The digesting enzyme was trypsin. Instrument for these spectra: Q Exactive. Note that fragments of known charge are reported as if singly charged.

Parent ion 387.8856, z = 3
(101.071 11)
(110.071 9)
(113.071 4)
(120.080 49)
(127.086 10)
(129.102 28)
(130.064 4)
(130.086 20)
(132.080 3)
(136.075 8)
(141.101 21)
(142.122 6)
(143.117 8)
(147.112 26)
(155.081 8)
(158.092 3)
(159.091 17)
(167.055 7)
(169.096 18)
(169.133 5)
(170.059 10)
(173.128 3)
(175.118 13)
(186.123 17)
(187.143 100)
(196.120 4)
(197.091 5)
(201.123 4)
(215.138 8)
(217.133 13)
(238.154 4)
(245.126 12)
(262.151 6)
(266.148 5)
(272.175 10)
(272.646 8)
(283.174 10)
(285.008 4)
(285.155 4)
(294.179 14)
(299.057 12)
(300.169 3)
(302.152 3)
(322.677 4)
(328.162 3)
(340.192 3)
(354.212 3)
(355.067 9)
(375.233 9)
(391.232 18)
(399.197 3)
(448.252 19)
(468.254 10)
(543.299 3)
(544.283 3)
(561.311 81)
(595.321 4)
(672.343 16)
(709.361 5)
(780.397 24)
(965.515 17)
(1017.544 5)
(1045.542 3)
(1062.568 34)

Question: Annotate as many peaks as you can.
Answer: immonium F at 120.080 | y1-18 at 129.102 | y1-17 at 130.086 | y1 at 147.112 | a2 at 169.133 | y3^2 at 196.120 | y2 at 294.179 | int(PK[+57.0215]A) at 354.212 | y3 at 391.232 | y4 at 448.252 | int(PK[+57.0215]AN) at 468.254 | y5 at 595.321 | int(PK[+57.0215]ANFG) at 672.343 | y6 at 709.361 | y7 at 780.397 | y8 at 965.515 | y9-17 at 1045.542 | y9 at 1062.568

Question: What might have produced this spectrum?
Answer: VPK[+57.0215]ANFGPFK, probability 0.90

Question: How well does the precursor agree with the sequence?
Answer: By calculation the m/z is 387.8854, which means an error of +0.6 ppm.

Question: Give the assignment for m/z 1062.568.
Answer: At m/z 1062.568: y9, corresponding to the last 9 residues (PKANFGPFK), charge 1+.

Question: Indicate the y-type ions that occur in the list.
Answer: y1, y2, y3, y4, y5, y6, y7, y8 and y9.

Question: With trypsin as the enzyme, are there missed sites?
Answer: It has none.